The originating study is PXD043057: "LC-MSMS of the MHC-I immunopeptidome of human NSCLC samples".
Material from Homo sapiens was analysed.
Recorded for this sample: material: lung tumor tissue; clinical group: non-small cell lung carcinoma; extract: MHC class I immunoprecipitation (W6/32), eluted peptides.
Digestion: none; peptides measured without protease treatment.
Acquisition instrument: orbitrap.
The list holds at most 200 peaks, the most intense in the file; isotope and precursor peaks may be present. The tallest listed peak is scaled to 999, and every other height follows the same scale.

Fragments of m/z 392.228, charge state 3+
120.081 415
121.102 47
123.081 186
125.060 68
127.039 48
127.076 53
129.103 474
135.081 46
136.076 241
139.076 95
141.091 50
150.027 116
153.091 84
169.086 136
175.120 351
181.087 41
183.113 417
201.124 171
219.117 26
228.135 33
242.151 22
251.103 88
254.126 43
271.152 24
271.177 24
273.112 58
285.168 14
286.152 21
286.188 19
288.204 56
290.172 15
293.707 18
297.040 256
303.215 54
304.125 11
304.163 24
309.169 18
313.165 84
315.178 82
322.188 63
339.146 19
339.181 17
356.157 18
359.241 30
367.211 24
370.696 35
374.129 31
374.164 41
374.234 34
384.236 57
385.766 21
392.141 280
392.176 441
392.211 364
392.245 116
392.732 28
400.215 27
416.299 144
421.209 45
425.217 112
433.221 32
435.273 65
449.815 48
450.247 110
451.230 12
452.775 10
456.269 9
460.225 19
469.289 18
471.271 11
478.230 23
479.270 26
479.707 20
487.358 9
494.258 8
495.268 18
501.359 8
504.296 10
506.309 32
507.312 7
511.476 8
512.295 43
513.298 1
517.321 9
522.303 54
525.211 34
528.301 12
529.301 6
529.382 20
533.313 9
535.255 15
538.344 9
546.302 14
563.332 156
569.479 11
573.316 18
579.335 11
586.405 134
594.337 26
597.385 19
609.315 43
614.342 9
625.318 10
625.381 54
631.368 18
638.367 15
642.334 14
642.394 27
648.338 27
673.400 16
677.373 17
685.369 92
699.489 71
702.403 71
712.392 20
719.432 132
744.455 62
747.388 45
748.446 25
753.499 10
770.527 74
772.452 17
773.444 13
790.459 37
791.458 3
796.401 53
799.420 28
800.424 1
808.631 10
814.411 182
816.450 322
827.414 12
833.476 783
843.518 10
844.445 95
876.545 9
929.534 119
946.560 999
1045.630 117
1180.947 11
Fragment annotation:
  175.120 y1 +R
  322.188 y2 +F
  450.247 y3 +Q
  563.332 y4 +I
  719.432 y5 +R
  833.476 y6 +N
  946.560 y7 +L
  1045.630 y8 +V
  433.221 y3-NH3
  546.302 y4-NH3
  702.403 y5-NH3
  816.450 y6-NH3
  929.534 y7-NH3
  594.337 b5-H2O
  201.124 a2
  228.135 int. LN
  242.151 int. IQ
  271.152 int. NR
  384.236 int. LNR
  512.295 int. NRIQ
  120.081 Imm-F
  513.298 int. NRIQ+i
Candidate peptides: {"EVLNRIQFR": "99%"}
Cleavages seen: 8 of 8 | Order not shown by the fragments: none